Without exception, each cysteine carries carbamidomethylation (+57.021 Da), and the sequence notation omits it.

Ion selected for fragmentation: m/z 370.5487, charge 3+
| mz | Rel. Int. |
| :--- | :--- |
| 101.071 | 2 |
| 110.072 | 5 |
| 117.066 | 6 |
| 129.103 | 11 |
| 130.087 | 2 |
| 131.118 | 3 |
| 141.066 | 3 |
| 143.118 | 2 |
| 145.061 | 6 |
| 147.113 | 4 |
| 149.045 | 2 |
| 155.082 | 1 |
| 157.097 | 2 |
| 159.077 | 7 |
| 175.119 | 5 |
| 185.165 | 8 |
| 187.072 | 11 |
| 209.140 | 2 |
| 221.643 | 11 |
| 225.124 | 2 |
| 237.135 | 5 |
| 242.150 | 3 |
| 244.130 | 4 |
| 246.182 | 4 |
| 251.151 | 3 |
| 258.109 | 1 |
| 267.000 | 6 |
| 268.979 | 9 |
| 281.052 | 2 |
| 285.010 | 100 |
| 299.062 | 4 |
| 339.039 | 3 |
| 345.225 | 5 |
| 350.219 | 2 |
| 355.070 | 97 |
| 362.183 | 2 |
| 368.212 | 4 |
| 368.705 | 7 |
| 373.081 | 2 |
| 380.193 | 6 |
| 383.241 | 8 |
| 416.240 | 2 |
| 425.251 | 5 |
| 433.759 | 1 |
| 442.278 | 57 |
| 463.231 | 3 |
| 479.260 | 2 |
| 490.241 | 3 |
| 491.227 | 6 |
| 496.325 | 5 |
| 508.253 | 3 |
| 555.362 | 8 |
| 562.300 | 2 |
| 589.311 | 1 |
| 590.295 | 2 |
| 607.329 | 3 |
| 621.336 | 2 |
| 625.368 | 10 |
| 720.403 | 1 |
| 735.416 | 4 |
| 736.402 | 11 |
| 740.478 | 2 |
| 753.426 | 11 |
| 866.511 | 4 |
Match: SGVIQELHVK, very high
Formula: C49H84N14O15; Mass error: +0.2 ppm; Bonds covered: 8 of 9; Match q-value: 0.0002; Species: Vibrio cholerae; Observed mass: 1108.624 Da
Fragment ions:
* 101.07 = imm Q
* 110.07 = imm H
* 117.07 = a2
* 129.10 = y1-H2O
* 130.09 = y1-NH3
* 145.06 = b2
* 147.11 = y1
* 244.13 = b3
* 246.18 = y2
* 368.21 = y6-H2O++
* 368.71 = y6-NH3++
* 383.24 = y3
* 433.76 = y7++
* 496.33 = y4
* 625.37 = y5
* 735.42 = y6-H2O
* 736.40 = y6-NH3
* 753.43 = y6
* 866.51 = y7

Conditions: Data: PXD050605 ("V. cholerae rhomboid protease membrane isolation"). Sample: Vibrio cholerae O1 biovar El Tor str. N16961. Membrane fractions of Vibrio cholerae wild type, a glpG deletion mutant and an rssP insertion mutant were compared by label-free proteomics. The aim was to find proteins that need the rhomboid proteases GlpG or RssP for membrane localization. The sample: strain: N16961; material: membrane fraction; fraction: gel band 10. Cleavage enzyme: trypsin. Spectra from Orbitrap Fusion Lumos.